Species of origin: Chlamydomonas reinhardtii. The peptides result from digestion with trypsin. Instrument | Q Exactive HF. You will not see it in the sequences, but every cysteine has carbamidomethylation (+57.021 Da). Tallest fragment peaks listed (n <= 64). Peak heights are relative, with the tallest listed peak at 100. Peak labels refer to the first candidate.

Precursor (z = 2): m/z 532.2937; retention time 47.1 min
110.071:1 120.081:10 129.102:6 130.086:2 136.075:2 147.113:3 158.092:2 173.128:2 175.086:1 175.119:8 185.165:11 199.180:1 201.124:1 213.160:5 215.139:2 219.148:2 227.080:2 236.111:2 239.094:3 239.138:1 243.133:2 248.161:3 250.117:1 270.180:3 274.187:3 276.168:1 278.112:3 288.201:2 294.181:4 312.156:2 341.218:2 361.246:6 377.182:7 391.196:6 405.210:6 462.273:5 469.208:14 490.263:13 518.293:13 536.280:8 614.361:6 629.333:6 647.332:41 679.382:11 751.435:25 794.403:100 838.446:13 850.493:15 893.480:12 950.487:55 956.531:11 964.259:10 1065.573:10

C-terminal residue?
R, arginine.

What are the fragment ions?
y6: 794.403
y8: 950.487
y5: 647.332
y4: 518.293
y7: 893.480
F immonium: 120.081
y1: 175.119
y5-18: 629.333
y3: 405.210
b3: 270.180
int EL: 243.133
int LT: 215.139
y1-17: 158.092

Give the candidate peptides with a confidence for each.
* LGVFELTER: confident

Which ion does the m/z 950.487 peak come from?
The ion y8 accounts for m/z 950.487: the last 8 residues (GVFELTER), charge 1+.

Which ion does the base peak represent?
m/z 794.403 is due to y6, that is, the last 6 residues (FELTER), charge 1+.